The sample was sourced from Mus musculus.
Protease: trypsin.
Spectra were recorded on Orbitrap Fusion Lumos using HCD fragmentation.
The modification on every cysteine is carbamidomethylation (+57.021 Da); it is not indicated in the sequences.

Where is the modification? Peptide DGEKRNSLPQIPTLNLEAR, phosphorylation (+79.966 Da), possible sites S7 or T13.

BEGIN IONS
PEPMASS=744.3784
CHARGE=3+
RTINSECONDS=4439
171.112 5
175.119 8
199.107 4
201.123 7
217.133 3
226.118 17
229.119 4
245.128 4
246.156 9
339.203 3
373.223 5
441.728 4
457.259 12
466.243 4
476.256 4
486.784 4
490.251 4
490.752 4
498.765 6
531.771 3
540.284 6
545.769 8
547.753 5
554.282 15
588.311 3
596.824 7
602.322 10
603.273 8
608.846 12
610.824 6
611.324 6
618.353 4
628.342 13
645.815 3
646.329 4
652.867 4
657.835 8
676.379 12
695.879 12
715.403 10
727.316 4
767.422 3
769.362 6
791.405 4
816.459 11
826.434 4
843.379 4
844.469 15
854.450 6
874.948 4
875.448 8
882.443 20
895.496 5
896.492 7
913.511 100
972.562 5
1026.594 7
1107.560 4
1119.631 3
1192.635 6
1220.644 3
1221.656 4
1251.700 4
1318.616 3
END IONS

Ion evidence (y8(2+) at 457.259, y7 at 816.459 and y8 at 913.511) fits S7, not T13. The modification is located at S7, i.e. DGEKRNS[Phospho]LPQIPTLNLEAR.

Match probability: 99%
Peak annotations: 171.112 internal PT-28, 175.119 y1, 199.107 internal PT, 226.118 internal PQ, 246.156 y2, 339.203 internal LPQ, 441.728 b8-98(2+), 457.259 y8(2+), 490.251 b9-98(2+), 490.752 b9-98(2+)+i, 554.282 b10-98(2+), 602.322 y5, 603.273 b10(2+), 610.824 b11-98(2+), 611.324 b11-98(2+)+i, 715.403 y6, 769.362 b7-98, 816.459 y7, 882.443 b8-98, 895.496 y8-18, 896.492 y8-17, 913.511 y8, 1026.594 y9, 1107.560 b10-98, 1220.644 b11-98, 1221.656 b11-98+i, 1251.700 y11, 1318.616 b11